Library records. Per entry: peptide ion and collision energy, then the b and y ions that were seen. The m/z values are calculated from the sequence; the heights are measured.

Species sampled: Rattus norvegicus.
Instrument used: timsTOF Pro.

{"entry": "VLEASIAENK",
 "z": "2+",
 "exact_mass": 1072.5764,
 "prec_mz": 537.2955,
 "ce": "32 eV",
 "mzs": [974.5153, 861.4312, 813.4352, 613.3555, 574.3195, 500.2715, 461.2354, 213.1598],
 "intensities": [15, 100, 14, 7, 22, 13, 14, 11],
 "assignment": ["y9", "y8", "b8", "b6", "y5", "b5", "y4", "b2"]}

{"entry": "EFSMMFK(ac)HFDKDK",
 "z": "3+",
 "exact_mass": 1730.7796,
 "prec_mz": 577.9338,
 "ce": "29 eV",
 "mzs": [1106.5629, 959.4945, 801.8758, 789.3890, 728.3416, 684.8256, 652.3301, 619.3054, 553.7851, 505.2617, 480.2509, 395.1981, 390.2347, 262.1397],
 "intensities": [9, 13, 19, 18, 100, 46, 41, 81, 87, 15, 22, 23, 17, 22],
 "assignment": ["y8", "y7", "y12 2+", "y6", "y11 2+", "y10 2+", "y5", "y9 2+", "y8 2+", "y4", "y7 2+", "y6 2+", "y3", "y2"]}

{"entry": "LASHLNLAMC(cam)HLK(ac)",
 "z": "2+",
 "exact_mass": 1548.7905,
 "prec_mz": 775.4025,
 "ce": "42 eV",
 "mzs": [1248.5977, 1141.5857, 1111.5387, 1028.5016, 951.5081, 914.4587, 820.4676, 801.3746, 749.4304, 730.3375, 636.3464, 599.2970, 522.3035, 439.2664, 409.2194, 302.2074],
 "intensities": [21, 99, 44, 59, 30, 48, 58, 81, 69, 67, 57, 100, 62, 48, 74, 99],
 "assignment": ["b11", "y9", "b10", "y8", "b9", "y7", "b8", "y6", "b7", "y5", "b6", "y4", "b5", "y3", "b4", "y2"]}

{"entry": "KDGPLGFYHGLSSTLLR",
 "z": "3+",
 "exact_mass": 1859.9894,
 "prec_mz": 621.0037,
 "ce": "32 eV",
 "mzs": [1146.6266, 983.5632, 878.4407, 866.9545, 846.5043, 809.4410, 789.4828, 787.4041, 780.9303, 732.4039, 730.8621, 715.3774, 676.3988, 675.8619, 589.3668, 568.3090, 536.7642, 511.2875, 508.2534, 502.3347, 492.2853],
 "intensities": [39, 25, 30, 22, 54, 37, 57, 26, 66, 37, 47, 12, 42, 38, 22, 57, 91, 19, 31, 47, 100],
 "assignment": ["y10", "y9", "b8", "y16 2+", "y8", "y15 2+", "y7", "b15 2+", "y14 2+", "y13 2+", "b14 2+", "b7", "y6", "y12 2+", "y5", "b6", "b10 2+", "b5", "b9 2+", "y4", "y9 2+"]}

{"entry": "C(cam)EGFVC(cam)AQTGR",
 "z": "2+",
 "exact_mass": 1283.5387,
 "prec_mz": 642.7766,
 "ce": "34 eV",
 "mzs": [1124.5154, 995.4727, 938.4513, 824.3066, 791.3829, 753.2695, 692.3145, 593.2388, 532.2838, 494.1704, 461.2467, 347.1020, 333.1881, 290.0805],
 "intensities": [35, 31, 47, 21, 21, 24, 100, 39, 30, 46, 24, 34, 62, 34],
 "assignment": ["y10", "y9", "y8", "b7", "y7", "b6", "y6", "b5", "y5", "b4", "y4", "b3", "y3", "b2"]}

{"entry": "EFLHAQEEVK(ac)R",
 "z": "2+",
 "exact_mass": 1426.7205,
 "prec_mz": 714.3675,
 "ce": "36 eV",
 "mzs": [1083.5105, 1038.5327, 984.4421, 901.4738, 855.3995, 830.4366, 702.3781, 598.2984, 573.3355, 527.2612, 444.2929, 390.2024, 277.1183],
 "intensities": [36, 27, 52, 81, 59, 48, 64, 41, 100, 36, 11, 75, 57],
 "assignment": ["b9", "y8", "b8", "y7", "b7", "y6", "y5", "b5", "y4", "b4", "y3", "b3", "b2"]}

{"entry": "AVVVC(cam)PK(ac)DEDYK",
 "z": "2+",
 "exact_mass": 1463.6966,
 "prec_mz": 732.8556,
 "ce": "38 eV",
 "mzs": [1318.5984, 1294.5984, 1195.5299, 1155.5350, 1096.4615, 1040.5081, 936.4309, 911.4655, 839.3781, 796.4386, 669.2726, 554.2457, 529.2803, 425.2031, 369.2496, 310.1761, 270.1812],
 "intensities": [12, 14, 12, 17, 65, 18, 100, 3, 22, 4, 31, 21, 13, 29, 33, 42, 31],
 "assignment": ["b11", "y10", "y9", "b10", "y8", "b9", "y7", "b8", "y6", "b7", "y5", "y4", "b5", "y3", "b4", "y2", "b3"]}

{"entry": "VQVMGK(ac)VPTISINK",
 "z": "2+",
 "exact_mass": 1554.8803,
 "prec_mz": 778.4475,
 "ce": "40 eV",
 "mzs": [1328.7606, 1229.6923, 1098.6517, 1095.6230, 1041.6302, 982.5390, 881.4913, 871.5247, 784.4386, 772.4564, 685.3702, 675.4036, 574.3559, 515.2646, 461.2718, 458.2432, 327.2027, 261.1557, 228.1343],
 "intensities": [21, 22, 46, 23, 22, 37, 24, 49, 27, 100, 30, 10, 37, 20, 56, 53, 35, 26, 50],
 "assignment": ["y12", "y11", "y10", "b10", "y9", "b9", "b8", "y8", "b7", "y7", "b6", "y6", "y5", "b5", "y4", "b4", "b3", "y2", "b2"]}

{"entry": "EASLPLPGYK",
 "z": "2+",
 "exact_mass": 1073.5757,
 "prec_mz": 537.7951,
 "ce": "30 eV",
 "mzs": [945.5404, 874.5033, 787.4713, 674.3872, 611.3399, 577.3344, 498.2558, 464.2504, 367.1976, 310.1761, 288.1190],
 "intensities": [15, 18, 11, 100, 5, 32, 7, 38, 12, 10, 17],
 "assignment": ["y9", "y8", "y7", "y6", "b6", "y5", "b5", "y4", "y3", "y2", "b3"]}

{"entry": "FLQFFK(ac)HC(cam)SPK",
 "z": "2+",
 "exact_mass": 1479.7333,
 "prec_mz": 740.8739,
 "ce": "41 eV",
 "mzs": [1333.6721, 1237.5823, 1220.5881, 1150.5503, 1092.5295, 990.5196, 945.4611, 853.4607, 798.3927, 628.2872, 536.2867, 491.2282, 389.2183, 331.1976, 261.1598, 244.1656],
 "intensities": [23, 26, 32, 27, 51, 42, 62, 25, 41, 53, 46, 25, 35, 35, 15, 100],
 "assignment": ["y10", "b9", "y9", "b8", "y8", "b7", "y7", "b6", "y6", "y5", "b4", "y4", "b3", "y3", "b2", "y2"]}

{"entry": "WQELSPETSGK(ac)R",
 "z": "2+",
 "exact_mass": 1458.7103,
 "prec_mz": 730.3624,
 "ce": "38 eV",
 "mzs": [1285.6060, 1273.6383, 1145.5797, 1016.5371, 903.4531, 816.4210, 719.3682, 644.3038, 590.3256, 557.2719, 489.2780, 444.1878, 402.2459, 315.1452],
 "intensities": [26, 27, 43, 36, 95, 100, 44, 40, 44, 47, 55, 78, 41, 57],
 "assignment": ["b11", "y11", "y10", "y9", "y8", "y7", "y6", "b5", "y5", "b4", "y4", "b3", "y3", "b2"]}

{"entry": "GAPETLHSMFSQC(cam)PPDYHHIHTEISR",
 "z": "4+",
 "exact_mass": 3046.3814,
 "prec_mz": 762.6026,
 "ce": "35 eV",
 "mzs": [1446.6140, 1171.5256, 1158.5248, 1071.4928, 992.5272, 988.9552, 945.4392, 924.4244, 881.4099, 801.3946, 793.3839, 752.8682, 742.3842, 723.8107, 646.8284, 536.2501],
 "intensities": [27, 40, 10, 25, 20, 48, 48, 75, 100, 82, 16, 64, 47, 50, 94, 71],
 "assignment": ["b13", "y19 2+", "b11", "b10", "y8", "y16 2+", "y15 2+", "b9", "y14 2+", "y13 2+", "b8", "y12 2+", "y6", "b13 2+", "y10 2+", "b10 2+"]}

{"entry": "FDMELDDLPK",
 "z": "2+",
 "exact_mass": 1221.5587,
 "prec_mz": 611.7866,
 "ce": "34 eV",
 "mzs": [1075.4976, 960.4706, 866.3237, 829.4302, 751.2967, 700.3876, 587.3035, 523.1857, 472.2766, 394.1431, 263.1026, 244.1656],
 "intensities": [23, 33, 38, 70, 26, 68, 51, 20, 100, 28, 40, 50],
 "assignment": ["y9", "y8", "b7", "y7", "b6", "y6", "y5", "b4", "y4", "b3", "b2", "y2"]}

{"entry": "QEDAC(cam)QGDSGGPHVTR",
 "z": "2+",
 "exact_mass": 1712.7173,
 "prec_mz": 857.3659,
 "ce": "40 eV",
 "mzs": [1270.5593, 1048.3636, 982.4701, 925.4486, 904.3101, 810.4217, 732.2617, 723.3896, 666.3682, 609.3467, 604.2031, 512.2939, 444.1725, 375.2350],
 "intensities": [39, 54, 68, 62, 69, 75, 52, 56, 23, 59, 54, 8, 38, 100],
 "assignment": ["y12", "b10", "y10", "y9", "b8", "y8", "b6", "y7", "y6", "y5", "b5", "y4", "b4", "y3"]}